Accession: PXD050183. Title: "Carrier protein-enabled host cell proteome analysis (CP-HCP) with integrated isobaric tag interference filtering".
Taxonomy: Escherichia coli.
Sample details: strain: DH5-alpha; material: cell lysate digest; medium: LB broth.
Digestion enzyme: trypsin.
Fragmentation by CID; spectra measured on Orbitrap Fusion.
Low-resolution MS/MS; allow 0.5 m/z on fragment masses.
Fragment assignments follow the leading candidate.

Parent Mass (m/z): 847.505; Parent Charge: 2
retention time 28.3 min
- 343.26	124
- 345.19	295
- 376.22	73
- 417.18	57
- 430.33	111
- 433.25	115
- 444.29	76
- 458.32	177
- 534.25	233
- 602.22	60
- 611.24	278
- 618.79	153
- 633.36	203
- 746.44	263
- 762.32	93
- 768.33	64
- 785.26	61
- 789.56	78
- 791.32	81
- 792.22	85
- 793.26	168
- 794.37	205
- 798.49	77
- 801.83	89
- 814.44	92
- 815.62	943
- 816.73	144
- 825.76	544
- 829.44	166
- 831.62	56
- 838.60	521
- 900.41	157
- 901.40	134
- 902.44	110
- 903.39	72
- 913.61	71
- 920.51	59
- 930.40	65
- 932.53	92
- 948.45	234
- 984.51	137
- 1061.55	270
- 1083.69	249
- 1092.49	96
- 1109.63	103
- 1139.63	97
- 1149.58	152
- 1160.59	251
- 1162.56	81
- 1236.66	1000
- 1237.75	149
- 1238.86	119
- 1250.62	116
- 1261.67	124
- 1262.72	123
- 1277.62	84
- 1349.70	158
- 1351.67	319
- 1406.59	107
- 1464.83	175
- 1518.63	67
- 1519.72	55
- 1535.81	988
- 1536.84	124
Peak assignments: y1 at 376.22; y2 at 433.25; y3 at 534.25; y4 at 633.36; y5 at 746.44; y7 at 932.53; y8 at 1092.49; y9 at 1149.58; y10 at 1250.62; y11 at 1351.67; b1 at 343.26; b2 at 444.29; b4 at 602.22; b5 at 762.32; b7 at 948.45; b8 at 1061.55; b9 at 1160.59; b10 at 1261.67; b7-18 at 930.40; a7 at 920.51; precursor-18^2+ at 838.60; b10 13C at 1262.72
Best hit: (tmt)-LTTGC(cam)SVIVTGK(tmt) [0.99]
Formula: C68[13C]8H134N16[15N]2O22S; Theoretical neutral mass: 1692.9850 Da; Matched intensity: 31%; Cleavages seen: 10 of 11; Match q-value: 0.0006